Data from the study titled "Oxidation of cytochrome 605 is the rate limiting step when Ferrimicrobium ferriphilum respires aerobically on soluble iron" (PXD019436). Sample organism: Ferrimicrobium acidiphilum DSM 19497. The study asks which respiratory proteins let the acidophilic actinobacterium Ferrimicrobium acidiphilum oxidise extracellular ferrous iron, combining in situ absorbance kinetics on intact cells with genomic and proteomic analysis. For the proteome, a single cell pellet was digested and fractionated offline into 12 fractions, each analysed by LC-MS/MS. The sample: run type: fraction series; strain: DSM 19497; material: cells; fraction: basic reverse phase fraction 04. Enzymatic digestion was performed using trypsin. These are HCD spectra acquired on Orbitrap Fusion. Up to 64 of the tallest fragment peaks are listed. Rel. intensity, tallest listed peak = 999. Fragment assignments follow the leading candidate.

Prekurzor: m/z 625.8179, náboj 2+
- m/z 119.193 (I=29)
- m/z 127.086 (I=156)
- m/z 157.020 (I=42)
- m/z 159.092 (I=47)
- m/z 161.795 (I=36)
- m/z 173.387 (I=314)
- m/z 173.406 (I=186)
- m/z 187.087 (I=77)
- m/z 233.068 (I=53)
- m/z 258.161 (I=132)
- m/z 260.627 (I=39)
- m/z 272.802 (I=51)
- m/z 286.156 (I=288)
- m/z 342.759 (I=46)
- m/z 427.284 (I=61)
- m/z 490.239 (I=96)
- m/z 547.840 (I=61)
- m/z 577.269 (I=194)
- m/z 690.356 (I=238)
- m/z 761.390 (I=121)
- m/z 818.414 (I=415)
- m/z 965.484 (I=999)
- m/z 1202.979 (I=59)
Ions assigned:
- y6, 577.269
- y7, 690.356
- y10, 965.484
- b2, 286.156
- b4, 490.239
- b7, 761.390
- b8, 818.414
- a2, 258.161
- imm. W, 159.092
Rank 1: VWFGALSGNSGR
Certainty: very high
Modified residues: none; Molecular formula: C56H83N17O16; Monoisotopic mass: 1249.6204 Da; Intensity explained: 68%; Organism: Ferrimicrobium acidiphilum; Measured neutral mass: 1249.621 Da; Residues the ladder does not order: V1-W2, F3-G4, N9-R12